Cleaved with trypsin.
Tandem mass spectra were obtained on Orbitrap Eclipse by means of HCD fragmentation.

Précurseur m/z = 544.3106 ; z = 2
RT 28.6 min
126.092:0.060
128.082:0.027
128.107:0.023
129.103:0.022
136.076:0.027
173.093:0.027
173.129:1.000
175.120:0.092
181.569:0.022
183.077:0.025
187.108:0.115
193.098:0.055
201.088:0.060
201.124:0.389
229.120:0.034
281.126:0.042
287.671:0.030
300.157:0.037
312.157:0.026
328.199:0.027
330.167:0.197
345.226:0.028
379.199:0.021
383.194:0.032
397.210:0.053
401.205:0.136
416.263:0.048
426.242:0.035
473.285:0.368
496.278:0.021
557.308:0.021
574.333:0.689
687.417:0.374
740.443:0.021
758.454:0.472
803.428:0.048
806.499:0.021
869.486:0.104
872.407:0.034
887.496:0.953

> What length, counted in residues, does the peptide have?
A total of 10 residues.

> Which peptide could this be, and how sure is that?
TVEALTGAK[+42.0106]R [99%]

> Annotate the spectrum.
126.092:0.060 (Imm-K(ac)-NH3)
128.082:0.027 (none)
128.107:0.023 (none)
129.103:0.022 (none)
136.076:0.027 (none)
173.093:0.027 (internal-EA-CO)
173.129:1.000 (a2)
175.120:0.092 (y1)
181.569:0.022 (none)
183.077:0.025 (internal-EA-H2O)
187.108:0.115 (none)
193.098:0.055 (none)
201.088:0.060 (internal-EA)
201.124:0.389 (b2)
229.120:0.034 (internal-VE)
281.126:0.042 (none)
287.671:0.030 (y5^2)
300.157:0.037 (internal-VEA)
312.157:0.026 (b3-H2O)
328.199:0.027 (y2-NH3)
330.167:0.197 (b3)
345.226:0.028 (y2)
379.199:0.021 (none)
383.194:0.032 (b4-H2O)
397.210:0.053 (none)
401.205:0.136 (b4)
416.263:0.048 (y3)
426.242:0.035 (none)
473.285:0.368 (y4)
496.278:0.021 (b5-H2O)
557.308:0.021 (y5-NH3)
574.333:0.689 (y5)
687.417:0.374 (y6)
740.443:0.021 (y7-H2O)
758.454:0.472 (y7)
803.428:0.048 (none)
806.499:0.021 (none)
869.486:0.104 (y8-H2O)
872.407:0.034 (none)
887.496:0.953 (y8)

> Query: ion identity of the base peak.
m/z 173.129 is labelled a2, which refers to the first 2 residues (TV), charge 1+, minus CO.